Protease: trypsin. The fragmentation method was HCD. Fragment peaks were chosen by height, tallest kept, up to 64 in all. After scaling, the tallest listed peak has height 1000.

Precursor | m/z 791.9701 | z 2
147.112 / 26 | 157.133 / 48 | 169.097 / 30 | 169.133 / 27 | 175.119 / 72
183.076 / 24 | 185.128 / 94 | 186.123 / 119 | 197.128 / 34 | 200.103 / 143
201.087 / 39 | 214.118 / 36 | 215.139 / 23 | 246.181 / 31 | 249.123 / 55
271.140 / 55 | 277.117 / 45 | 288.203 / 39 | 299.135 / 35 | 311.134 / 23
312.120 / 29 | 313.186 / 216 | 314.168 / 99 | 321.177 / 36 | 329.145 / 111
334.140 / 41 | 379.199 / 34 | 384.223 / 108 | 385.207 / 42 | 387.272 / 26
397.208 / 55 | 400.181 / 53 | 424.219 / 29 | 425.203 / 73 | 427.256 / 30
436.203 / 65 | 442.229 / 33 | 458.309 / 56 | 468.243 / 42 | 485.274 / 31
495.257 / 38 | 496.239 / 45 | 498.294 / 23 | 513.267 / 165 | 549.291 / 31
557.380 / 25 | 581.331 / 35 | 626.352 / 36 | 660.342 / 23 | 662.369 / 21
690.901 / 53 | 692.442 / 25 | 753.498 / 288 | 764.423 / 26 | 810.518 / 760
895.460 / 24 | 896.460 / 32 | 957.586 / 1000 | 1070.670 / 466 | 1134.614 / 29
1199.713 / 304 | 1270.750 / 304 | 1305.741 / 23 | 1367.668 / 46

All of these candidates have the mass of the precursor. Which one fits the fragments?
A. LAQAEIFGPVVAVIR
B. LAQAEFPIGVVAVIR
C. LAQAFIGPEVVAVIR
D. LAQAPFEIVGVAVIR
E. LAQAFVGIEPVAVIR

A

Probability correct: 99%
Assignments: y9 (957.59); y8 (810.52); y10 (1070.67); y12 (1270.75); y11 (1199.71); y7 (753.50); b3 (313.19); b5 (513.27); internal AQ (200.10); internal QAE (329.15); b4 (384.22); b2 (185.13); y1 (175.12); y4 (458.31); internal AQA (271.14); internal AQAE (400.18); y13-H2O++ (690.90); a2 (157.13); b5-NH3 (496.24); y2 (288.20); internal AE (201.09); b5-H2O (495.26); b6 (626.35); internal PV (197.13); internal QAEI (442.23); a5 (485.27); internal PV-CO (169.13); y3 (387.27); y5 (557.38); internal AE-H2O (183.08); internal QAE-H2O (311.13)